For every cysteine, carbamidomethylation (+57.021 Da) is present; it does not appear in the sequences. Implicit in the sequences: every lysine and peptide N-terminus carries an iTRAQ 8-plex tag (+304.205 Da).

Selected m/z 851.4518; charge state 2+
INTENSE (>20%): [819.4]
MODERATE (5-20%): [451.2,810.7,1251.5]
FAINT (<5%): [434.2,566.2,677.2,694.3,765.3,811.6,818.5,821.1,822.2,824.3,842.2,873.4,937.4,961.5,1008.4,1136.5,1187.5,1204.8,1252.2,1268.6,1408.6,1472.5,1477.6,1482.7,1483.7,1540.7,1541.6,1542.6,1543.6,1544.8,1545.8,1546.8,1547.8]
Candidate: ENEM[+15.9949]LAQDK, high
Modifications: oxidation on M4
Elemental formula: C57[13C]14H120N18[15N]2O25S
Monoisotopic mass: 1700.8865 Da
Intensity explained: 10%
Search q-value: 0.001
Precursor neutral mass: 1700.889 Da
Order taken from the database: E1-M4, Q7-D8
Fragment assignments: 451.2 -> y_1, 694.3 -> y_3, 765.3 -> y_4, 824.3 -> b_4, 937.4 -> b_5, 1008.4 -> b_6

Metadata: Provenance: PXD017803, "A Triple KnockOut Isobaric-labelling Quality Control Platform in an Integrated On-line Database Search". This sample is of Saccharomyces cerevisiae origin. The peptides result from digestion with trypsin. The fragments were produced by CID. Fragment tolerance: 0.5 m/z.